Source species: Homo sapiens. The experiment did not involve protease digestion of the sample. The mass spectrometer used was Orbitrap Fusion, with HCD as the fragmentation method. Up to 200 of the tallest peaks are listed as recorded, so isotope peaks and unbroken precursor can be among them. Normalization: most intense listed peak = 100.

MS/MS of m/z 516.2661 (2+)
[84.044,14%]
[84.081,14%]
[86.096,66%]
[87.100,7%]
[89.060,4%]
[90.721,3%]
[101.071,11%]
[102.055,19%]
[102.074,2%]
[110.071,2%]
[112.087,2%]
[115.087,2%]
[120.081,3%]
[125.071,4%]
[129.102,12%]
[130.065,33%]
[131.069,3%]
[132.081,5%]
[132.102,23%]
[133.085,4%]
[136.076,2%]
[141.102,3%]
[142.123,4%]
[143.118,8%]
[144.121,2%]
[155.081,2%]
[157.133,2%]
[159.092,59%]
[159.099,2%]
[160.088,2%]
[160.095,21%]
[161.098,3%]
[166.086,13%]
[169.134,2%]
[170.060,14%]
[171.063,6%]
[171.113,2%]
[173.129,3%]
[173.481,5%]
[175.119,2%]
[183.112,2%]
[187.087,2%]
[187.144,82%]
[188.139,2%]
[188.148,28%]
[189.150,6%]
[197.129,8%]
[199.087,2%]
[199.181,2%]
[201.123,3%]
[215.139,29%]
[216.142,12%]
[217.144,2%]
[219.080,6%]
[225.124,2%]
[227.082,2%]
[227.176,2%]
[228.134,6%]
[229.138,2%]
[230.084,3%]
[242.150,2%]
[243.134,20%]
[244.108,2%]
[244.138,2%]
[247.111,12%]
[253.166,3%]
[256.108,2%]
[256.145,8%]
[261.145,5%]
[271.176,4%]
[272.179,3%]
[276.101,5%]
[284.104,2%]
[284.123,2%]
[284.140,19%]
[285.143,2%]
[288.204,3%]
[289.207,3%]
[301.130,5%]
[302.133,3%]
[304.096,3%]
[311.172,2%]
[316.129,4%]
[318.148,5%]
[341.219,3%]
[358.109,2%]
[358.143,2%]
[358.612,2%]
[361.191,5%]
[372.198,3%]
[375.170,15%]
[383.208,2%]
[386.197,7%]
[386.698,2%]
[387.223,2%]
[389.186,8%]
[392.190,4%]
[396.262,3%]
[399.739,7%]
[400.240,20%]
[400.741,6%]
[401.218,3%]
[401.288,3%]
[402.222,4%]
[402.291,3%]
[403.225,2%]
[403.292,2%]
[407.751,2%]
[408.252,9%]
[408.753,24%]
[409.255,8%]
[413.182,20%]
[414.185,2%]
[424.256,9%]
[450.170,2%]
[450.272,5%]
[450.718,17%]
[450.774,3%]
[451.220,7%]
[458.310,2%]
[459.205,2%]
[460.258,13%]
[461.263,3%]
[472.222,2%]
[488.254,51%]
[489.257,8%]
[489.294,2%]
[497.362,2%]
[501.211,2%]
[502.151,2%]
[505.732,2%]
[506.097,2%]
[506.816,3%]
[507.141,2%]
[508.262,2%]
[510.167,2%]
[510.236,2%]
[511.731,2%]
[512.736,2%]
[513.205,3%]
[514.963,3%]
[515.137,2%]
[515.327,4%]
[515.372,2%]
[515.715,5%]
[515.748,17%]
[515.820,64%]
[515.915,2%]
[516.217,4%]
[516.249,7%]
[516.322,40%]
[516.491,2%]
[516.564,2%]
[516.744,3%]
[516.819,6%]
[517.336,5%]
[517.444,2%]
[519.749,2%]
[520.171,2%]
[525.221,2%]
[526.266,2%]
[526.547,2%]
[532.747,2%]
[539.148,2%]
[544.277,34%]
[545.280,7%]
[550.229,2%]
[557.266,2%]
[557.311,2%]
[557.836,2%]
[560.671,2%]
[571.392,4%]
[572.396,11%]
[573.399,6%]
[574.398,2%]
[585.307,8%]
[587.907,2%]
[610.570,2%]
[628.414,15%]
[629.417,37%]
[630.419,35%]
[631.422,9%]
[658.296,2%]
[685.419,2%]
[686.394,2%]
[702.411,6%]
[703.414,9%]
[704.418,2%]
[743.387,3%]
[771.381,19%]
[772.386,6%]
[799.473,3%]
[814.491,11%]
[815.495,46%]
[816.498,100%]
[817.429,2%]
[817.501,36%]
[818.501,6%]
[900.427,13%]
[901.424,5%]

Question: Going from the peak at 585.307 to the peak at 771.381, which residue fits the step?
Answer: The difference is 186.074, which corresponds to tryptophan (W), residue mass 186.079.

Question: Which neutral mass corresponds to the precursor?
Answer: 1030.518 Da [(m/z − 1.00728) × 2].

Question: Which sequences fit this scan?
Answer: VM[Oxidation]AGIPWEL
Estimated confidence: firm

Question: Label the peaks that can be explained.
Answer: 132.102 y1, 261.145 y2, 544.277 y4, 247.111 b2, 318.148 b3, 375.170 b4, 488.254 b5, 585.307 b6, 771.381 b7, 900.427 b8, 243.134 y2-H2O, 526.266 y4-H2O, 183.112 b2-CH4SO, 311.172 b4-CH4SO, 424.256 b5-CH4SO, 460.258 a5, 557.311 a6, 743.387 a7, 242.150 internal AGI, 276.101 internal M[Oxidation]AG, 389.186 internal M[Oxidation]AGI, 413.182 internal PWE, 84.044 Imm-E-H2O, 86.096 Imm-L/I, 102.055 Imm-E, 159.092 Imm-W, 87.100 Imm-L/I isotope, 244.138 y2-H2O isotope, 414.185 internal PWE isotope, 461.263 a5 isotope, 489.257 b5 isotope, 545.280 y4 isotope, 772.386 b7 isotope, 901.424 b8 isotope
Another precursor seems to contribute: TLWGGLLRL/2 at m/z 514.82, with 215.139 b2, 288.204 y2, 401.218 b3, 401.288 y3, 571.392 y5, 628.414 y6, 814.491 y7